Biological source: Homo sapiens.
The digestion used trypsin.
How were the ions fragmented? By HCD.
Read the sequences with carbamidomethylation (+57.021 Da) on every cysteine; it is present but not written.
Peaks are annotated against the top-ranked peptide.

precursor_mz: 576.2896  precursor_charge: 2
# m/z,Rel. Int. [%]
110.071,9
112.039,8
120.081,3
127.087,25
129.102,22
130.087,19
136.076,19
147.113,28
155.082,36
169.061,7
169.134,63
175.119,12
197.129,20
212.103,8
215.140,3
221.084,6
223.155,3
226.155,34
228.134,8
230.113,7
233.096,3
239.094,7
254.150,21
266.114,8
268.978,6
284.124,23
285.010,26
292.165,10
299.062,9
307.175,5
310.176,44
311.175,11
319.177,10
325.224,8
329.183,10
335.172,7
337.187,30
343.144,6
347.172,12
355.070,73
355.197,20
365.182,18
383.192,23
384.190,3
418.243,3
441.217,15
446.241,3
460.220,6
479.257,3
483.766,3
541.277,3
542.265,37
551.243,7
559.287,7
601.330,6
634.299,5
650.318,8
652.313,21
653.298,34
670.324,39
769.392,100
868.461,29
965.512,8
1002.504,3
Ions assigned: internal GP-CO 127.087; y1-H2O 129.102; y1-NH3 130.087; Imm-Y 136.076; y1 147.113; internal GP 155.082; b2-H2O 169.061; internal PV-CO 169.134; internal PV 197.129; internal QT-H2O 212.103; internal VQ 228.134; internal QT 230.113; internal TM 233.096; internal GPV 254.150; b3-H2O 266.114; b3 284.124; y2-H2O 292.165; y2 310.176; internal VQT 329.183; a4 355.197; b4-H2O 365.182; b4 383.192; y3 441.217; internal VQTM 460.220; y4 542.265; y5-H2O 652.313; y5-NH3 653.298; y5 670.324; y6 769.392; y7 868.461; y8 965.512
Sequence: [Acetyl]-SGPVVQTMYK 0.99
Elemental formula: C51H82N12O16S
Calculated mass: 1150.5692 Da
Precursor error: -4.0 ppm
Intensity explained: 68%
Backbone bonds with an ion: 8 of 9
Source protein: Homeobox protein TGIF2LY (TGIF2LY, Q8IUE0)
Protein positions: 146-155
Organism: Homo sapiens
Neutral mass: 1150.565 Da
Stretches of unproven order: S1-G2